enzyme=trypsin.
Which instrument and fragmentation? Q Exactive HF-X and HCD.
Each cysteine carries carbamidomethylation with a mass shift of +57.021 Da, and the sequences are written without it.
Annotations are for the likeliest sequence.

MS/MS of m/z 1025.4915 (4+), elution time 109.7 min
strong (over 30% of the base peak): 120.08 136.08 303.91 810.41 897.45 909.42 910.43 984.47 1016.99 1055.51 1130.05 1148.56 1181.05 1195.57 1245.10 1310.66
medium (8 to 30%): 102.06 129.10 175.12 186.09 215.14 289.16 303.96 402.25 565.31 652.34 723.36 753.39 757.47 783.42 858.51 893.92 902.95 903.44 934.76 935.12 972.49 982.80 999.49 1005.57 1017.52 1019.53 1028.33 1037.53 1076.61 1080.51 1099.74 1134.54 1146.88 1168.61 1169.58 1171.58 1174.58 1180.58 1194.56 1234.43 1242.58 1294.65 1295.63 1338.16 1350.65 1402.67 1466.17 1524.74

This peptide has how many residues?
Residue count: 35.

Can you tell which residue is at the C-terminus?
Arginine, i.e. R.

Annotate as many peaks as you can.
y10	1055.51
y7	810.41
y9	984.47
y8	897.45
b7	909.42
imm(F)	120.08
b18++	1130.05
imm(Y)	136.08
b24++	1466.17
y5	652.34
y1	175.12
b9	1134.54
y6	753.39
b19++	1180.58
y11	1168.61
b17++	1080.51
b19-H2O++	1171.58
y4	565.31
y3	402.25
imm(E)	102.06
b23+++	934.76
b6	723.36
y2	289.16
internal QG	186.09

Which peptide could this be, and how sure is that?
KGFDFQWPQPDKPMFFYVTQGQEEIASSGTSYLNR
Confidence: near certain, 99%

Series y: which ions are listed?
y1, y2, y3, y4, y5, y6, y7, y8, y9, y10 and y11.

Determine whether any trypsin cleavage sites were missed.
Uncut after K1; total 1.

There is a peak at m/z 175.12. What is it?
The signal at m/z 175.12 corresponds to y1, namely the last residue (R), charge 1+.